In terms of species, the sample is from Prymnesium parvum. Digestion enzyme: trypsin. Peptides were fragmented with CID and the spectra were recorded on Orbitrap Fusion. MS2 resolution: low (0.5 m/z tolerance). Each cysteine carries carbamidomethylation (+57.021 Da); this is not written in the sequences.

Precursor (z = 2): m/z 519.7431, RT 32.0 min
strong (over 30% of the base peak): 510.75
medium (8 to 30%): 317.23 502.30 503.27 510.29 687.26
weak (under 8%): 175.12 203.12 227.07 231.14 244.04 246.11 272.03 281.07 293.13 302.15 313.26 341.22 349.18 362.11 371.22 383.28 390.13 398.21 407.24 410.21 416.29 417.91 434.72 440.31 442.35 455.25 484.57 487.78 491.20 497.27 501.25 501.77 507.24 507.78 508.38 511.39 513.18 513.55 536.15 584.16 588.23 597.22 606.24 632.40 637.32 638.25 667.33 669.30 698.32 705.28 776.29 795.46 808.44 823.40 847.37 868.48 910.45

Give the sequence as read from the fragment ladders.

At charge 2+, a precursor m/z of 519.7431 gives a neutral mass of 1037.472 Da.

In the y series, reading runs from the C-terminus and begins at water plus a proton (19.018):
y1 175.12: +156.10 = R
y2 246.11: +70.99 = A
y3 317.23: +71.12 = A
y4 416.29: +99.06 = V
y5 503.27: +86.98 = S
y6 632.40: +129.13 = E
y7 795.46: +163.06 = Y
Intact peptide (MH+) less the final y ion: 243.02 = a gap that fits D + K/Q, or E + N, or G + W, or R + S (order open)

These singly charged ions give only part of the sequence: {243.02}YESVAAR.

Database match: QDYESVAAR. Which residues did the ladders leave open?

The gap of 243.02 is QD, calculated 243.086.
The whole peptide comes to 1037.478 Da, against 1037.472 measured.

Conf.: 0.99
Peak assignments: 510.75 precursor-H2O++; 317.23 y3; 503.27 y5; 795.46 y7; 416.29 y4; 390.13 b3-NH3; 246.11 y2; 632.40 y6; 175.12 y1; 244.04 b2; 776.29 b7-NH3; 606.24 b5-NH3; 705.28 b6-NH3